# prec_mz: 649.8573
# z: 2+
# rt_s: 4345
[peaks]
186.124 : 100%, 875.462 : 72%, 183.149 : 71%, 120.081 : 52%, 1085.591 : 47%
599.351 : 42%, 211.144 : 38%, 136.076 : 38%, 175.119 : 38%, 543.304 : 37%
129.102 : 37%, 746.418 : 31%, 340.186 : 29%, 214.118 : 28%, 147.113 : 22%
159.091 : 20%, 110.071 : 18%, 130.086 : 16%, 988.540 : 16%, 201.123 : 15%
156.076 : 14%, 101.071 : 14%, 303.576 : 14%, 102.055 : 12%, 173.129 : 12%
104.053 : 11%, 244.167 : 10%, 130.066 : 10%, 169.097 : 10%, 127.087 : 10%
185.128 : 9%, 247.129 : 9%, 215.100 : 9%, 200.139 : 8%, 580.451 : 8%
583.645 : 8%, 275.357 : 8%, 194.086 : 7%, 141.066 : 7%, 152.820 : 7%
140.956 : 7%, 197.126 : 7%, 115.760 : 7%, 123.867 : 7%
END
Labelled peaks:
175.119 → y1 +R
599.351 → y5
746.418 → y6 +F
875.462 → y7 +E
988.540 → y8 +I
1085.591 → y9 +P
543.304 → y9^2
214.118 → b2 +NV
186.124 → a2
183.149 → PI-CO internal
211.144 → PI internal
340.186 → PIE internal
102.055 → imm(E)
120.081 → imm(F)
Leading candidate: NVPIEFPVIDR, probability 99%
Modifications: none
Calculated monoisotopic mass: 1297.7030 Da
Intensity explained: 62%
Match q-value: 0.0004
Protein: Leucine-rich repeat serine/threonine-protein kinase 2 (LRRK2, E1BPU0)
Residues: 1540-1550
Species: Bos taurus
Observed mass: 1297.700 Da

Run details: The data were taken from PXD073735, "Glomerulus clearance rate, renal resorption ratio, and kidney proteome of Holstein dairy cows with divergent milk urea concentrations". The origin of the sample is Bos taurus. The sample: strain: German Holstein; material: kidney cortex and medulla; medium: total mixed ration, 15% crude protein. Digestion protease: trypsin. The instrument in this experiment was Q Exactive HF.